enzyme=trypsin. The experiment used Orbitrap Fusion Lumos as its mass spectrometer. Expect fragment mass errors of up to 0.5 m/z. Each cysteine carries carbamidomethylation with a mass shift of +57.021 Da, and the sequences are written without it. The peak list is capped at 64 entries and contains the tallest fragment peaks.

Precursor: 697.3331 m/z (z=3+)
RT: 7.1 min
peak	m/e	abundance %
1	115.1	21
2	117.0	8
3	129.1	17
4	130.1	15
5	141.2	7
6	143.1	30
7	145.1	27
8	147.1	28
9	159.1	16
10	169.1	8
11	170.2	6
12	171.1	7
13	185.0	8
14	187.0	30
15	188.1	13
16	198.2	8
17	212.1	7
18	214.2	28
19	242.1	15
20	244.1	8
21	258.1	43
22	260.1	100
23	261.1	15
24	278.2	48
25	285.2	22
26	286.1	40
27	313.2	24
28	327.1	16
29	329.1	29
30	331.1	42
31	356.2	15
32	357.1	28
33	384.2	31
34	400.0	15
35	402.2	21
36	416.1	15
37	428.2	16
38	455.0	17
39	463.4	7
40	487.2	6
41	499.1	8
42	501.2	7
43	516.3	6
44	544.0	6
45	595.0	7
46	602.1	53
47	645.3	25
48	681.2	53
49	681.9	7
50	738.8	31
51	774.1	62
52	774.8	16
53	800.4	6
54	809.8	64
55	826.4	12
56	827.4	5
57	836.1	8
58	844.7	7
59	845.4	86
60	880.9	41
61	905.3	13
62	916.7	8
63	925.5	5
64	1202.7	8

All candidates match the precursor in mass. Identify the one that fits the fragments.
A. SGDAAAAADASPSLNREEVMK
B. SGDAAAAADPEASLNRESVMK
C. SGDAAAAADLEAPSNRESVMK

A, that is, SGDAAAAADASPSLNREEVMK. For the b and y ions, the match counts are 17 for A, 14 for B and 13 for C.

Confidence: very high
Peak assignments:
117.0: a2
129.1: y1-H2O
145.1: b2
147.1: y1
242.1: b3-H2O
260.1: b3
278.2: y2
313.2: b4-H2O
331.1: b4
384.2: b5-H2O
402.2: b5
602.1: y10++
645.3: y11++
681.2: y12++
738.8: y13++
774.1: y14++
800.4: y15-H2O++
809.8: y15++
836.1: y16-H2O++
880.9: y17++
1202.7: y10